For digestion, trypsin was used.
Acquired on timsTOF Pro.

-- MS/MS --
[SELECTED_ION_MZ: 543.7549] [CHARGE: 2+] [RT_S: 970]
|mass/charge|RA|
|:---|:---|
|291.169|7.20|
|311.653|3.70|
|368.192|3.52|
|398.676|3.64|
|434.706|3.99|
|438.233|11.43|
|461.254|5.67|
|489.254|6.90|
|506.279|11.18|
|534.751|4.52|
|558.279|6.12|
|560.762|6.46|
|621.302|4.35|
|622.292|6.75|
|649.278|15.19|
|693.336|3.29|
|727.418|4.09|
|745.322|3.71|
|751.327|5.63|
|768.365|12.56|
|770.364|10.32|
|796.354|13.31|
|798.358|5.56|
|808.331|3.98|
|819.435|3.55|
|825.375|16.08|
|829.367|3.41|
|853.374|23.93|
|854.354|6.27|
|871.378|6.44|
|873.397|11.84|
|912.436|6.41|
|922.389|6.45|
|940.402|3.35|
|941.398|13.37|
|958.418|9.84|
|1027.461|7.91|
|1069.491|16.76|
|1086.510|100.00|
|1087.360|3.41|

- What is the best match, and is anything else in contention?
  1. RAGGFC(+57.02)FGSK: 99%

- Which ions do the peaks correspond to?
  y3 291.169; b7++ 398.676; y4 438.233; b5 489.254; precursor-H2O++ 534.751; b6 649.278; y6 745.322; b7 796.354; a8 825.375; b8 853.374; b9-H2O 922.389; b9 940.402; precursor 1086.510

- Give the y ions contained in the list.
  y3, y4 and y6.

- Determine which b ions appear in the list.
  b5, b6, b7, b8 and b9.

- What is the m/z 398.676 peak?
  m/z 398.676 is b7++: the first 7 residues (RAGGFCF), charge 2+.

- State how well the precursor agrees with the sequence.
  That is an error of -11.4 ppm, since the calculated m/z is 543.7611.